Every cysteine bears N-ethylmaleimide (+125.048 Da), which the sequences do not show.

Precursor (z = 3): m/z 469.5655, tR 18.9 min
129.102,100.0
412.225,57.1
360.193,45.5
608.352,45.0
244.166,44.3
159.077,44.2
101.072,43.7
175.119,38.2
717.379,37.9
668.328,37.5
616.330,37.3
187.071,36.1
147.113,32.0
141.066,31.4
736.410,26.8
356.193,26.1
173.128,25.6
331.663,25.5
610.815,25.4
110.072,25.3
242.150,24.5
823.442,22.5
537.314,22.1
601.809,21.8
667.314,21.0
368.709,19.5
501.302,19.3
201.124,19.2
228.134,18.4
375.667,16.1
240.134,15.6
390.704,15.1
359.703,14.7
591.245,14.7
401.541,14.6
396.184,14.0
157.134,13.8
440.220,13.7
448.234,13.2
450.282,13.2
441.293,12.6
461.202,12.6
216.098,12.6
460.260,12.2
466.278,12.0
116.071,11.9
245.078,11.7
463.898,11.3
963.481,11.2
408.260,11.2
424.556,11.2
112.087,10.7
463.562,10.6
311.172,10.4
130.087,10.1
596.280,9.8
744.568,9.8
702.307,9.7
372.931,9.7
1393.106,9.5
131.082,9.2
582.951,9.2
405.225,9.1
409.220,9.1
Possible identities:
1. ADEKM(ox)VTDEKPK - 99%
Monoisotopic mass: 1405.6759 Da
Explained intensity: 39%
Cleavages seen: 9 of 11
Residues whose order the peaks leave open: E3-K4, E9-K10
Annotated peaks:
129.102	y1-H2O
130.087	y1-NH3
147.113	y1
159.077	a2
187.071	b2
242.150	y4-H2O^2+
244.166	y2
396.184	b7^2+
448.234	precursor-CH4SO^3+
463.562	precursor-H2O^3+
463.898	precursor-H2O^3+ M+1
501.302	y4
591.245	b5
601.809	y10-H2O^2+
610.815	y10^2+
616.330	y5
668.328	y11^2+
717.379	y6
963.481	y8
Another precursor seems to contribute: LSQAAYRK (2+, m/z 468.77): b2 201.124, y3 466.278, y4 537.314, y5 608.352, y6 736.410, y7 823.442

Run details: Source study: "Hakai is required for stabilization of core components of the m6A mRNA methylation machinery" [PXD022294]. The sample was sourced from Drosophila melanogaster. Recorded for this sample: strain: S2R+; material: cells; genotype: control knockdown (lacZ dsRNA). Proteins were cut into peptides with trypsin. Which instrument and fragmentation? Q Exactive Plus and HCD.